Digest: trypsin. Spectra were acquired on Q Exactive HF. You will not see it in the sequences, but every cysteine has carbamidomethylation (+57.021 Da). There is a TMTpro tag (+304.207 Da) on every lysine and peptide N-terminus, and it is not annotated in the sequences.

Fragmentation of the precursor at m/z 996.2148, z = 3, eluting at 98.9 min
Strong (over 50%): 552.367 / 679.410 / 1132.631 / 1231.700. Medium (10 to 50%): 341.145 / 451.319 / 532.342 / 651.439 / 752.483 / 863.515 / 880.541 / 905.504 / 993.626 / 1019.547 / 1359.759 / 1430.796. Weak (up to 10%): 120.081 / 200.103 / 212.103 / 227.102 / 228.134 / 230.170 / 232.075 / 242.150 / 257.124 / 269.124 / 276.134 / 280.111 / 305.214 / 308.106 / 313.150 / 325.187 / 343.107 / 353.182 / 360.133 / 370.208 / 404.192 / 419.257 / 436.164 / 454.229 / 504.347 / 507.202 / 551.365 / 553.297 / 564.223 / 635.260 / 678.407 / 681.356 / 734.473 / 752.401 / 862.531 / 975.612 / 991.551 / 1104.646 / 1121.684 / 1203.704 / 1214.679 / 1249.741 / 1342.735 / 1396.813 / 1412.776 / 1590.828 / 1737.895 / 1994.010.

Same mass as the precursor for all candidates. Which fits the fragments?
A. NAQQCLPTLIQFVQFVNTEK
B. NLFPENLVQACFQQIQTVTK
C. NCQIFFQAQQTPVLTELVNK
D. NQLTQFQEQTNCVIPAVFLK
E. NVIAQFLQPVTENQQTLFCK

NLFPENLVQACFQQIQTVTK (B). The b and y ions that match come to 3 for A, 21 for B, 2 for C, 2 for D and 3 for E.

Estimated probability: 0.99
Peak assignments: immonium F at 120.081; QA internal at 200.103; PE internal at 227.102; NL internal at 228.134; AC internal at 232.075; QI internal at 242.150; QQ internal at 257.124; FQ internal at 276.134; CF-28 internal at 280.111; intact tag at 305.214; CF internal at 308.106; PEN internal at 341.145; QAC internal at 360.133; QQI internal at 370.208; FQQ internal at 404.192; b1 at 419.257; CFQ internal at 436.164; y1 at 451.319; PENL internal at 454.229; a2 at 504.347; QACF internal at 507.202; b2 at 532.342; y2 at 552.367; PENLV internal at 553.297; CFQQ internal at 564.223; y3 at 651.439; b3 at 679.410; PENLVQ internal at 681.356; y4-18 at 734.473; y4 at 752.483; y5-18 at 862.531; y5-17 at 863.515; y5 at 880.541; b5 at 905.504; y6-18 at 975.612; a6 at 991.551; y6 at 993.626; b6 at 1019.547; y7 at 1121.684; b7 at 1132.631; a8 at 1203.704; b8-17 at 1214.679; b8 at 1231.700; y8 at 1249.741; b9-17 at 1342.735; b9 at 1359.759; y9 at 1396.813; b10-18 at 1412.776; b10 at 1430.796; b11 at 1590.828; b12 at 1737.895; b14 at 1994.010